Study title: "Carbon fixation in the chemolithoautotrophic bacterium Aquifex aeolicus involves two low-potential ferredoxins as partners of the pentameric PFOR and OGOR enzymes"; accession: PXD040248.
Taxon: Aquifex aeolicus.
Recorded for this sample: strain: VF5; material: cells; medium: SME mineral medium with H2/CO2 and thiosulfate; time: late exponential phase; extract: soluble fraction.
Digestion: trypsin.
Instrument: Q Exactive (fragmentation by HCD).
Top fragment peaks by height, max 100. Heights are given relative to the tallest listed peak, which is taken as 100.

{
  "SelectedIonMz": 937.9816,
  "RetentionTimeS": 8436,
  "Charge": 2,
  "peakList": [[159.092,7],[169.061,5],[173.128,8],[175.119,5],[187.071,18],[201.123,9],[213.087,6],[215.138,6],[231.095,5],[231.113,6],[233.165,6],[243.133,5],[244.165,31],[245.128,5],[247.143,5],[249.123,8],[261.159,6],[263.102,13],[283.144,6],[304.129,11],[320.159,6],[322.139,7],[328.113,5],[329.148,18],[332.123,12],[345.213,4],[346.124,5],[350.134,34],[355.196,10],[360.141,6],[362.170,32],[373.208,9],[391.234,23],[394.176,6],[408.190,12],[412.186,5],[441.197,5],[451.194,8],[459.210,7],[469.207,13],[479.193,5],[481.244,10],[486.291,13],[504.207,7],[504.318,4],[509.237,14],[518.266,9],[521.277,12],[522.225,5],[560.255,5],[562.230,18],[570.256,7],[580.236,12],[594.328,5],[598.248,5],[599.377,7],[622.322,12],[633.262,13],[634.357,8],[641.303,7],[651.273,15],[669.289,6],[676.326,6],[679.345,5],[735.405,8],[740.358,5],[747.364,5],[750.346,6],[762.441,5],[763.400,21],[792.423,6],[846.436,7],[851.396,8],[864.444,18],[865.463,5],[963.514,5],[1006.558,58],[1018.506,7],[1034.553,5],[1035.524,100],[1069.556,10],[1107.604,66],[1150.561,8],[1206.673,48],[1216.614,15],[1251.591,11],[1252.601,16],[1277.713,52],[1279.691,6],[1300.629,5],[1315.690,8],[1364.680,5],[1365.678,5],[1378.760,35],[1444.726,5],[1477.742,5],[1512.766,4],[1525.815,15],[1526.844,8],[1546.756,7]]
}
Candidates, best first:
1. EGYFTAVTPFYILEPK (prob. 99%)
Elemental formula: C92H131N17O25
Theoretical neutral mass: 1873.9502 Da
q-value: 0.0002
Protein match: Glycosidase (aq_1142, O67215)
Stretches of unproven order: E1-G2, P9-F10, P15-K16
Assigned peaks: [(244.165, "y(2)"), (373.208, "y(3)"), (486.291, "y(4)"), (599.377, "y(5)"), (762.441, "y(6)"), (1006.558, "y(8)"), (1107.604, "y(9)"), (1206.673, "y(10)"), (1277.713, "y(11)"), (1378.760, "y(12)"), (1525.815, "y(13)"), (187.071, "b(2)"), (350.134, "b(3)"), (598.248, "b(5)"), (669.289, "b(6)"), (355.196, "y(3)-H2O"), (169.061, "b(2)-H2O"), (332.123, "b(3)-H2O"), (479.193, "b(4)-H2O"), (580.236, "b(5)-H2O"), (651.273, "b(6)-H2O"), (750.346, "b(7)-H2O"), (851.396, "b(8)-H2O"), (322.139, "a(3)"), (570.256, "a(5)"), (173.128, "internal-VT-CO"), (201.123, "internal-VT"), (215.138, "internal-LE-CO"), (231.113, "internal-FT-H2O"), (243.133, "internal-LE"), (245.128, "internal-PF"), (249.123, "internal-FT"), (320.159, "internal-FTA"), (394.176, "internal-YFT-H2O"), (408.190, "internal-PFY"), (412.186, "internal-YFT"), (469.207, "internal-GYFT"), (521.277, "internal-PFYI"), (634.357, "internal-PFYIL"), (763.400, "internal-PFYILE")]
Probably co-isolated: FDVFITDPPETFAAFR (2+), giving y(1) 175.119, b(2) 263.102, b(3) 362.170, b(4) 509.237, b(5) 622.322, y(9) 1035.524, y(11) 1251.591, y(12) 1364.680